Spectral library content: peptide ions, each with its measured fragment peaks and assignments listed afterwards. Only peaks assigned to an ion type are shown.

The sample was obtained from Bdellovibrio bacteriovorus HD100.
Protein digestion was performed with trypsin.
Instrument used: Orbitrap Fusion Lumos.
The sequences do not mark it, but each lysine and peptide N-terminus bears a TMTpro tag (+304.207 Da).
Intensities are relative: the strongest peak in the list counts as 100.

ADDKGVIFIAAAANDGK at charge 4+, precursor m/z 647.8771
305.214 11 tag ion
451.320 23 y1+
508.341 22 y2+
548.318 26 b5++
597.851 59 b6++
654.394 100 b7++
720.384 7 y4-NH3+
727.928 82 b8++
737.411 10 y4+
784.472 12 b9++
791.428 6 y5-NH3+
808.451 8 y5+
819.989 12 b10++
855.508 6 b11++
Confidence in the match: 99%

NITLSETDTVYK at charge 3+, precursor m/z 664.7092
217.081 12 internal SE
300.118 17 internal SET-H2O
305.214 9 tag ion
318.129 7 internal SET
419.257 17 b1+
451.319 46 y1+
504.346 4 a2+
532.341 26 b2+
614.382 100 y2+
633.388 38 b3+
713.448 11 y3+
718.477 3 a4+
728.461 6 b4-H2O+
746.473 29 b4+
797.471 3 y4-NH3+
814.497 5 y4+
815.494 12 b5-H2O+
833.503 17 b5+
929.520 3 y5+
934.549 3 a6+
944.540 5 b6-H2O+
962.548 15 b6+
1063.601 4 b7+
1178.619 4 b8+
1261.659 8 b9-H2O+
Confidence in the match: 99%

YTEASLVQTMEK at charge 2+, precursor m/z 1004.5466
305.214 37 tag ion
440.281 21 a1+
451.319 100 y1+
468.277 69 b1+
541.333 10 a2+
569.326 26 b2+
580.362 49 y2+
670.369 14 a3+
698.367 66 b3+
711.402 41 y3+
741.412 16 a4+
769.409 43 b4+
812.451 61 y4+
838.427 12 b5-H2O+
856.436 56 b5+
922.505 11 y5-H2O+
923.488 17 y5-NH3+
940.511 62 y5+
951.509 44 b6-H2O+
969.521 76 b6+
995.546 26 precursor-H2O++
1039.577 46 y6+
1068.589 75 b7+
1152.654 23 y7+
1196.647 40 b8+
1239.693 20 y8+
1297.698 24 b9+
1310.734 12 y9+
1540.822 25 y11+
1557.786 23 b11+
Confidence in the match: 99%

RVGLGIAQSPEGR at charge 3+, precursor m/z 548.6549
232.141 76 y2+
305.215 99 tag ion
458.235 46 y4+
486.318 38 b7++
541.342 100 b8-H2O++
545.268 73 y5+
593.866 45 b9++
914.470 63 y9+
1084.575 39 y11+
1183.648 35 y12+
Confidence in the match: 99%

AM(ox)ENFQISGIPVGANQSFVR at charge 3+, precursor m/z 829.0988
305.215 8 tag ion
376.251 10 b1+
523.285 9 b2+
537.785 15 y10++
652.330 9 b3+
766.370 26 b4+
878.449 17 y8+
913.442 19 b5+
977.513 8 y9+
1041.500 18 b6+
1074.567 100 y10+
1331.720 7 y13+
1332.714 11 y13+ isotope
Confidence in the match: 99%